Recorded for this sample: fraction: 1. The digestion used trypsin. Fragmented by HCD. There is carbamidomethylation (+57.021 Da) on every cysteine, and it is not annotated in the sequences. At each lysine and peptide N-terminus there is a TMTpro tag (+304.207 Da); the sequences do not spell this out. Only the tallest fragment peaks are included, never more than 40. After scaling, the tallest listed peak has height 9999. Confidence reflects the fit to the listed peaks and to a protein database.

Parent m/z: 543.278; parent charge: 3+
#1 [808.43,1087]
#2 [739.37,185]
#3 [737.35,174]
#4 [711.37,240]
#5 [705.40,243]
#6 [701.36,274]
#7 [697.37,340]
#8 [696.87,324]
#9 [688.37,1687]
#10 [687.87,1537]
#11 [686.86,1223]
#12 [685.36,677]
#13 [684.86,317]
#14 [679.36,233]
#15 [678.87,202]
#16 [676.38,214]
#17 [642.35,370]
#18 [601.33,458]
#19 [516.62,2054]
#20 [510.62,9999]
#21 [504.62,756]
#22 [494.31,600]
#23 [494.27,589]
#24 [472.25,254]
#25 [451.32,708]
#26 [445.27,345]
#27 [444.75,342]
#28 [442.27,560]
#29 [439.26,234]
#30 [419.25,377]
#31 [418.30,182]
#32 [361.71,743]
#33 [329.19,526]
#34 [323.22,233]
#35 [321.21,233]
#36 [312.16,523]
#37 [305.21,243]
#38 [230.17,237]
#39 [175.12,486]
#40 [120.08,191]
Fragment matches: y1 (175.12) | y3 (329.19) | y4 (442.27) | y6 (642.35) | b1 (419.25) | b3²⁺ (361.71) | y3-NH3 (312.16) | y7-H3PO4 (711.37) | y8-H3PO4 (808.43) | b3-NH3 (705.40) | b5-H3PO4²⁺ (444.75) | b8-H3PO4²⁺ (601.33) | p-H3PO4³⁺ (510.62) | imm. F (120.08) | cleaved tag (305.21)
Best match: NFRPS[Phospho]AELPGR
Reliability: almost certain
Molecular formula: C62[13C]7H112N19[15N]2O22P
Bonds covered: 6 of 10
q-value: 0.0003
Neutral mass: 1626.812 Da